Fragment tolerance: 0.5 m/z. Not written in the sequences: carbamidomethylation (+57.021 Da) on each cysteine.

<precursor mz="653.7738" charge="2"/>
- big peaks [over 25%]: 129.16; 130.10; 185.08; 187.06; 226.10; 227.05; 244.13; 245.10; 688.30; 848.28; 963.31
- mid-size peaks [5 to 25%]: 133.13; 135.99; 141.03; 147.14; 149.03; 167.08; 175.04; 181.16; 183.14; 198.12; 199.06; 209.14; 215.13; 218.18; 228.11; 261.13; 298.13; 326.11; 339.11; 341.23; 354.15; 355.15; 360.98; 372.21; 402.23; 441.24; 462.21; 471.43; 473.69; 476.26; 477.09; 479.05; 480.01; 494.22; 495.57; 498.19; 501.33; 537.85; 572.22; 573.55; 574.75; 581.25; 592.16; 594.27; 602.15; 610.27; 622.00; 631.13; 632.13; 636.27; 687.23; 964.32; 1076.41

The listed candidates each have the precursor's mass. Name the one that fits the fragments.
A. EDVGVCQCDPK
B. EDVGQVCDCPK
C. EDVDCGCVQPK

It is C, EDVDCGCVQPK.

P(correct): 0.99
Assignments:
147.14  y1
244.13  y2
372.21  y3
471.43  y4
631.13  y5
688.30  y6
848.28  y7
963.31  y8
129.16  y1-18
226.10  y2-18
354.15  y3-18
326.11  b3-18
441.24  b4-18
964.32  y8 M+1